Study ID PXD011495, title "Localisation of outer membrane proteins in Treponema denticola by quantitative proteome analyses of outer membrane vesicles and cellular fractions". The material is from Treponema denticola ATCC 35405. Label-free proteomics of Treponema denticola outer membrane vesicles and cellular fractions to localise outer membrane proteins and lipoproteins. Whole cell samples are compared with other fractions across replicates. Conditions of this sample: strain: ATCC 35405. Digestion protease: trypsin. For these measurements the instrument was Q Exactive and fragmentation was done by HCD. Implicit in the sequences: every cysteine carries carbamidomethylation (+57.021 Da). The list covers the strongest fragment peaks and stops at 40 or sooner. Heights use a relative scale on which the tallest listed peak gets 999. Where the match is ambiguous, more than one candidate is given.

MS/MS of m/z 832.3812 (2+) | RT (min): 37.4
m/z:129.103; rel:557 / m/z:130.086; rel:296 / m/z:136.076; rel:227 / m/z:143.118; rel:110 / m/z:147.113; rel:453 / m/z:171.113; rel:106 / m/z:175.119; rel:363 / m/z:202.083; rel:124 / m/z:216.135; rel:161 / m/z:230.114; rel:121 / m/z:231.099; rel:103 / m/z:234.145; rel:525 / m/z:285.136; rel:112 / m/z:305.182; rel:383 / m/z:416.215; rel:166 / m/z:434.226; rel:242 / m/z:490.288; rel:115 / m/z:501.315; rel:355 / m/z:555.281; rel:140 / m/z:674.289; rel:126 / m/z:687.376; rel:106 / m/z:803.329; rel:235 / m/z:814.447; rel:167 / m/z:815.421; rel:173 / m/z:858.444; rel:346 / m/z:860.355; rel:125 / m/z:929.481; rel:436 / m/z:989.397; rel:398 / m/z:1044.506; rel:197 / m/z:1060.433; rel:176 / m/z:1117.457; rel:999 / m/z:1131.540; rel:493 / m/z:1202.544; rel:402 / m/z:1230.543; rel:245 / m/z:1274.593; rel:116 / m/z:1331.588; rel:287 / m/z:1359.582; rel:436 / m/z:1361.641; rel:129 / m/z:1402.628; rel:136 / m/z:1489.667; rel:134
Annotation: 147.113 y1; 234.145 y2; 305.182 y3; 434.226 y4; 674.289 b5; 803.329 b6; 860.355 b7; 989.397 b8; 1060.433 b9; 1117.457 b10; 1230.543 b11; 1359.582 b12; 129.103 y1-H2O; 130.086 y1-NH3; 216.135 y2-H2O; 416.215 y4-H2O; 1202.544 a11; 1331.588 a12; 143.118 int. GI-CO; 171.113 int. GI; 136.076 Imm-Y
Ranked matches:
1. (pyro)-QNRYEEGEAGIEASK | confident
Formula: C69H106N20O28 | Theoretical neutral mass: 1662.7485 Da | Share of listed intensity explained: 63% | Bonds covered: 10 of 14 | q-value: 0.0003 | Source protein: Glutamate mutase epsilon subunit (glmE, Q73KI2) | Location: 101-115 | Precursor neutral mass: 1662.748 Da | Order taken from the database: Q1-E5